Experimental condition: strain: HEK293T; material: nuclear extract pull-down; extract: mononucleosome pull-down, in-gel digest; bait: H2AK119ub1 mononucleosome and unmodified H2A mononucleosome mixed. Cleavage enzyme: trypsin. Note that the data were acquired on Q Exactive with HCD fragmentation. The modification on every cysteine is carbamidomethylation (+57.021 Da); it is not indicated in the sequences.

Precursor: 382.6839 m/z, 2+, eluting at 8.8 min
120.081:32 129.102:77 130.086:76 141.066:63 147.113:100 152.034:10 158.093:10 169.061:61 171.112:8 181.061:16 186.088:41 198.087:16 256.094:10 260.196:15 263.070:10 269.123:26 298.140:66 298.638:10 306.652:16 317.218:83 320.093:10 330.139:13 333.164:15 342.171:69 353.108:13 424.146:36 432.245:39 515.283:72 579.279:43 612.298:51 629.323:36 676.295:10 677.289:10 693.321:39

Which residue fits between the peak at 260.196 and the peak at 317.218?
gap=57.022; residue=glycine (G); residue mass=57.021

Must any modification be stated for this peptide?
Yes, it carries oxidation on M3.

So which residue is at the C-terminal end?
Lysine [K].

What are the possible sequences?
ANM[Oxidation]DGLK [almost certain]

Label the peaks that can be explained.
129.102 [y1-H2O+] | 130.086 [y1-NH3+] | 147.113 [y1+] | 158.093 [a2+] | 169.061 [b2-NH3+] | 171.112 [GL internal] | 186.088 [b2+] | 260.196 [y2+] | 263.070 [M[Oxidation]D internal] | 269.123 [b3-CH4SO+] | 317.218 [y3+] | 320.093 [M[Oxidation]DG internal] | 432.245 [y4+] | 515.283 [y5-CH4SO+] | 579.279 [y5+] | 629.323 [y6-CH4SO+] | 676.295 [y6-NH3+] | 693.321 [y6+]

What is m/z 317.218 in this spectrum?
The m/z 317.218 peak is y3+, meaning the last 3 residues (GLK), charge 1+.

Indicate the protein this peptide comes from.
Signal recognition particle 14 kDa protein (SRP14, P37108), residues 89 to 95.

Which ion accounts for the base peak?
Assignment for m/z 147.113: y1+, i.e. the last residue (K), charge 1+.